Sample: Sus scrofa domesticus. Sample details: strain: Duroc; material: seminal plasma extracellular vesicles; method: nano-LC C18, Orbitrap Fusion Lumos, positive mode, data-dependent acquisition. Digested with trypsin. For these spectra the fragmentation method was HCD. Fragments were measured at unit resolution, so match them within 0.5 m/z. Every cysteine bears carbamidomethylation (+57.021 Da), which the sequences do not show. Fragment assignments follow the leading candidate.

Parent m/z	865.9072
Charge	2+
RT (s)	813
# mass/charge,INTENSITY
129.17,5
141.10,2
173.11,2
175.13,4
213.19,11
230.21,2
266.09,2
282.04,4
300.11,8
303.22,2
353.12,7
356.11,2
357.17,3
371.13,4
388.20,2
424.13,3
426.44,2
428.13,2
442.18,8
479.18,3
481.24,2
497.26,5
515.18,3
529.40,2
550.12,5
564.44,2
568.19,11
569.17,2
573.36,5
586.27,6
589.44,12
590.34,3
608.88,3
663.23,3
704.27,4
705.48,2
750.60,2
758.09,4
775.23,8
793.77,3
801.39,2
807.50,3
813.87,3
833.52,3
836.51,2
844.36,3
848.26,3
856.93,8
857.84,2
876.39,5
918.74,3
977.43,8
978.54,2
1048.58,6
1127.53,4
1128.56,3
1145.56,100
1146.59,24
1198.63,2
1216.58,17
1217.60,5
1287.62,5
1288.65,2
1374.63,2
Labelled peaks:
ion	m/z
y(1)	175.13
y(6)	589.44
y(7)	704.27
y(8)	775.23
y(9)	876.39
y(10)	977.43
y(11)	1048.58
y(12)	1145.56
y(12)²⁺	573.36
y(13)	1216.58
y(13)²⁺	608.88
y(14)	1287.62
y(15)	1374.63
b(4)	357.17
b(6)	515.18
b(7)	586.27
y(3)-NH3	300.11
y(4)-NH3	428.13
y(12)-H2O	1127.53
y(13)-H2O	1198.63
b(6)-H2O	497.26
b(7)-H2O	568.19
prec-H2O²⁺	856.93
b(7)-H2O M+1	569.17
y(6) M+1	590.34
y(10) M+1	978.54
y(12) M+1	1146.59
y(13) M+1	1217.60
y(14) M+1	1288.65
Peptide call: GSPDSAAPATTADSGQAAR
ID confidence: secure
PTMs: none; Matched intensity: 70%; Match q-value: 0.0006; Measured neutral mass: 1729.800 Da